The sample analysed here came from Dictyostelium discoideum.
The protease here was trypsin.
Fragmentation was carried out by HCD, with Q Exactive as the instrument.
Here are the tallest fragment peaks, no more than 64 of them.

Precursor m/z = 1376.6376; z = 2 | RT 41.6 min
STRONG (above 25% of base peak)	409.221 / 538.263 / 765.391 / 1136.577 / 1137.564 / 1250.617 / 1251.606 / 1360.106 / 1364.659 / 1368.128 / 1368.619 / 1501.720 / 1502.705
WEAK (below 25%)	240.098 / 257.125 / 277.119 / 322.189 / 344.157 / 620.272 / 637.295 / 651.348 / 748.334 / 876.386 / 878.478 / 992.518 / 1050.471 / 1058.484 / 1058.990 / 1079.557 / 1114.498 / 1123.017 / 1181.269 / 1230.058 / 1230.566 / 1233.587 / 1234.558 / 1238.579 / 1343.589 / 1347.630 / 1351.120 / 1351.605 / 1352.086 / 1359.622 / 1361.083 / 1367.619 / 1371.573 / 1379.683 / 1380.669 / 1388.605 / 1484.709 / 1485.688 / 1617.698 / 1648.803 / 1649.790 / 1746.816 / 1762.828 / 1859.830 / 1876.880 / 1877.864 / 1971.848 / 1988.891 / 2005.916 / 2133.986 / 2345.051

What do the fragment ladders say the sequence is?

The neutral mass of the precursor (m/z 1376.6376, 2+) is 2751.261 Da.

y fragments, read from the C-terminus, starting with one water and one proton (19.018):
y2 322.189: +303.171 = a gap that may be F + R (this step gives no order)
y3 409.221: +87.032 = S
y4 538.263: +129.042 = E
y5 651.348: +113.085 = L/I
y6 765.391: +114.043 = N
y7 878.478: +113.087 = L/I
y8 992.518: +114.040 = N
y9 1079.557: +87.039 = S
y10 1136.577: +57.020 = G
y11 1250.617: +114.040 = N
y12 1364.659: +114.042 = N
y13 1501.720: +137.061 = H
y14 1648.803: +147.083 = F
y15 1762.828: +114.025 = N
y16 1876.880: +114.052 = N
Intact peptide (MH+) less the final y ion: 875.39 = a gap, not read here

Series: b; read from: N-terminus; start: a proton (1.007):
b2 277.119: +276.112 = a gap that may be E + F (this step gives no order)
b 620.272: +343.153 = a gap, not read here
b 748.334: +128.062 = Q
b 876.386: +128.052 = Q
b 1388.605: +512.219 = a gap, not read here

What the steps support is <276.112><343.153>QQNNFHNNGSNLNLES<303.171>; they leave the rest open. Leu and Ile weigh the same, so both are written L.

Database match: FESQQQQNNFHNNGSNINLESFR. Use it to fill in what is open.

276.112 = FE (calculated 276.111)
343.153 = SQQ (calculated 343.149)
303.171 = FR (calculated 303.170)
Calculated mass 2751.239 Da; observed 2751.261 Da.

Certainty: confident, 99%
Fragment annotation: QQ internal (257.13); b2 (277.12); y2 (322.19); SQQ internal (344.16); y3 (409.22); y4 (538.26); b5 (620.27); y5 (651.35); b6 (748.33); y6 (765.39); b7 (876.39); y7 (878.48); y8 (992.52); y18-NH3++ (1058.48); y18-NH3++ M+1 (1058.99); y9 (1079.56); y10 (1136.58); y21-NH3++ (1230.06); y21-NH3++ M+1 (1230.57); y11-NH3 (1233.59); y21++ (1238.58); y11 (1250.62); y12-NH3 (1347.63); y12 (1364.66); precursor-H2O++ (1367.62); precursor-NH3++ (1368.13); precursor-NH3++ M+1 (1368.62); b11-NH3 (1371.57); b11 (1388.61); y13-NH3 (1484.71); y13 (1501.72); y14 (1648.80); y15 (1762.83); y16-NH3 (1859.83); y16 (1876.88)